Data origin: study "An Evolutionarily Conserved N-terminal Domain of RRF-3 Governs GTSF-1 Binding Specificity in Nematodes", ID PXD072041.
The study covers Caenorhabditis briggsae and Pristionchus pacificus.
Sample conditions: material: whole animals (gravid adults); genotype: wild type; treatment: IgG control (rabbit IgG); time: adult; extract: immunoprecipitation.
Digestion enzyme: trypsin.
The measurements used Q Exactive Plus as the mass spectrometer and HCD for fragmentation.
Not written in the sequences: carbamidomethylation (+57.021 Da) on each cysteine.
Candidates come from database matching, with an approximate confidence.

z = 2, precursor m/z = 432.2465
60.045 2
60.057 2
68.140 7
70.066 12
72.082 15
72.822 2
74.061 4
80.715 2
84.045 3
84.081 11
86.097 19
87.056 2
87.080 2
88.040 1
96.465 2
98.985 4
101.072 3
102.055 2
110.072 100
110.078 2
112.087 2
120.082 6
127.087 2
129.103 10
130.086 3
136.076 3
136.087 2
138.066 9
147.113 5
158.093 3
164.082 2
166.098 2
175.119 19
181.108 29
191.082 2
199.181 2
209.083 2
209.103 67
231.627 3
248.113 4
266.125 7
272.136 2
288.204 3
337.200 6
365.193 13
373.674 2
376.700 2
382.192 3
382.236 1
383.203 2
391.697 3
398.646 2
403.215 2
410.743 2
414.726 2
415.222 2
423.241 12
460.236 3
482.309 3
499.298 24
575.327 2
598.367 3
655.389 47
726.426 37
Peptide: HAGVPLNR
Confidence in the match: 0.99
Modified residues: none
Elemental formula: C37H62N14O10
Mass error: +1.3 ppm
Explained intensity: 77%
Protein match: Timm-23 (WBGene00099207, A0A2A6C9U0)
Neutral mass: 862.478 Da
Stretches of unproven order: none
Peak identities: 110.07 -> immonium H; 209.10 -> b2; 655.39 -> y6; 726.43 -> y7; 181.11 -> a2; 499.30 -> y4; 175.12 -> y1; 86.10 -> immonium L/I; 72.08 -> immonium V; 365.19 -> b4; 70.07 -> immonium P; 423.24 -> p-H2O++; 266.13 -> b3; 337.20 -> a4; 248.11 -> b3-H2O; 598.37 -> y5; 231.63 -> b5++; 158.09 -> y1-NH3; 112.09 -> immonium R-NH3; 87.06 -> immonium N; 272.14 -> y2-NH3; 575.33 -> b6